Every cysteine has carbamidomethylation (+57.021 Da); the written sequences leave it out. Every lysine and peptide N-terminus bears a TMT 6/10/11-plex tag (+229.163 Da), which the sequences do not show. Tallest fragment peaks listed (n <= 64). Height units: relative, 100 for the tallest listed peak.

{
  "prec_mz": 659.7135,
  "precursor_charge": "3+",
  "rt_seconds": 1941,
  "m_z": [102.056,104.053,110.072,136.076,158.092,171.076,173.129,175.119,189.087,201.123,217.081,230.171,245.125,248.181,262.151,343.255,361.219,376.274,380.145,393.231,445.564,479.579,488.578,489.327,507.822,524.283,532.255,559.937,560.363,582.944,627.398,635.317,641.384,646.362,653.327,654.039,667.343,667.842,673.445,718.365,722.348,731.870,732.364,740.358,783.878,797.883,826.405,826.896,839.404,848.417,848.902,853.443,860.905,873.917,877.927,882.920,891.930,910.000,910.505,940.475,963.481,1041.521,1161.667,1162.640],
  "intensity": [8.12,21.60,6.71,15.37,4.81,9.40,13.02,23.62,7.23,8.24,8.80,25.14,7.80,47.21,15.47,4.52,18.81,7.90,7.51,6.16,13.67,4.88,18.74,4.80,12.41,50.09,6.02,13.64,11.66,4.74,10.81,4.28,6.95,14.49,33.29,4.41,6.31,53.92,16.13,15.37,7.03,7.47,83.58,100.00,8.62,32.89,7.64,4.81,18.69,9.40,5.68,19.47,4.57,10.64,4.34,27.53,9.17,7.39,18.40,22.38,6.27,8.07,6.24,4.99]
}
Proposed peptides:
* LNEAKPSTIATSMR (confidence 60%)
Observed mass: 1976.119 Da
Annotation: 175.119: y1; 963.481: y9; 343.255: b1; 507.822: b5++; 158.092: y1-NH3; 848.417: y8-H2O; 641.384: b8-H2O++; 654.039: prec-NH3+++; 102.056: immonium E; 104.053: immonium M; 230.171: tag ion

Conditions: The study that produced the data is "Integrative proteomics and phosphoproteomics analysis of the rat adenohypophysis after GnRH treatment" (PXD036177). The origin of the sample is Rattus norvegicus. Experimental condition: material: adenohypophysis; multiplexed conditions: negative control and GnRH (gonadorelin) treated. Peptides were produced with trypsin as the protease. Precursors were fragmented using HCD; instrument: Q Exactive HF.